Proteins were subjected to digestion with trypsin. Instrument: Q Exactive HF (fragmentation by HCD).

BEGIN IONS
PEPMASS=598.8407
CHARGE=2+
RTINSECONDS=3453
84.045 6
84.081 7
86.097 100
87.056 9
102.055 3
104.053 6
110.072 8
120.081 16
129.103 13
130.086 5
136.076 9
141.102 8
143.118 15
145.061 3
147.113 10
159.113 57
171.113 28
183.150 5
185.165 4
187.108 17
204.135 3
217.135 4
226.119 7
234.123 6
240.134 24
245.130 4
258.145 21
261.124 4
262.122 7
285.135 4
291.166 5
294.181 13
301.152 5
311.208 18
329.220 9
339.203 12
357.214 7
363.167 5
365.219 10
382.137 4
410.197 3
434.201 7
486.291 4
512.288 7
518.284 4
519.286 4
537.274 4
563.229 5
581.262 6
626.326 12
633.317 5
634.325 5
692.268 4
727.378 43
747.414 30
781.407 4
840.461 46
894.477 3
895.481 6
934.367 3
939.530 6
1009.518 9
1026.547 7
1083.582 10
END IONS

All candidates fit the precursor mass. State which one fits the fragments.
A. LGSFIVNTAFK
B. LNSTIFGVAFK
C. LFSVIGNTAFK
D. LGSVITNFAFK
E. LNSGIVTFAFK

It's D: LGSVITNFAFK.

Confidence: 0.90
Marked peaks:
y1	147.11
y2	294.18
y3	365.22
y4	512.29
y5	626.33
y6	727.38
y7	840.46
y8	939.53
y10	1083.58
b2	171.11
b3	258.15
b4	357.21
y1-H2O	129.10
y1-NH3	130.09
b3-H2O	240.13
b4-H2O	339.20
a2	143.12
a4	329.22
GS internal	145.06
SV-CO internal	159.11
SV internal	187.11
TNF internal	363.17
TNFA internal	434.20
imm(K-NH3)	84.08
imm(L/I)	86.10
imm(N)	87.06
imm(F)	120.08